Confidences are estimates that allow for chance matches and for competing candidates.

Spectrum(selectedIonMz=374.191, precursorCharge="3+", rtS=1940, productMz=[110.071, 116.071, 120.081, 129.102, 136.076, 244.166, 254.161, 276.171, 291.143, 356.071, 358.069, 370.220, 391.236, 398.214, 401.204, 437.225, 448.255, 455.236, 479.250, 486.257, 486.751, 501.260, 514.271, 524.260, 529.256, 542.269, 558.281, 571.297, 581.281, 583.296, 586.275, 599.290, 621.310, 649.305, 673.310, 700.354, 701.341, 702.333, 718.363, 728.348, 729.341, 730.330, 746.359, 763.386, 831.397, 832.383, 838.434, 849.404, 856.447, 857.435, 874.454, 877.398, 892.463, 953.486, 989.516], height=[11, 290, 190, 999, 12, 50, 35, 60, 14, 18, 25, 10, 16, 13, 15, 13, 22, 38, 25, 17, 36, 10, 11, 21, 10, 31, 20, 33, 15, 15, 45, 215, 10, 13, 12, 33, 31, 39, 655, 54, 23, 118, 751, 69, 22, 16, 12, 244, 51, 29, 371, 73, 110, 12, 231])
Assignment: MPRGSGSGFKP (high, 99%)
PTMs: none | Chemical formula: C48H77N15O14S | Calculated monoisotopic mass: 1119.5495 Da | Share of listed intensity explained: 39% | From protein: SAFB-like transcription modulator (SLTM, Q9NWH9) | Species: Homo sapiens | Observed mass: 1119.551 Da
Explained peaks: 116.071 (y(1)), 120.081 (imm. F), 244.166 (y(2)), 254.161 (int(PR)), 276.171 (int(FK)), 391.236 (y(3)), 398.214 (int(PRGS)), 448.255 (y(4)), 455.236 (int(PRGSG)), 486.257 (y(10)-H2O++), 486.751 (y(10)-NH3++), 501.260 (a(5)), 529.256 (b(5)), 542.269 (int(PRGSGS)), 558.281 (a(6)), 586.275 (b(6)), 673.310 (b(7)), 702.333 (a(8)), 730.330 (b(8)), 849.404 (a(9)), 874.454 (y(9)-H2O), 877.398 (b(9)), 892.463 (y(9)), 989.516 (y(10))

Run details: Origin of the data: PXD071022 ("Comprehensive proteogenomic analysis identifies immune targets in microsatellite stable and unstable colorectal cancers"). Organism(s): Homo sapiens. The workflow contained no protease digestion step. Spectra from Orbitrap Ascend.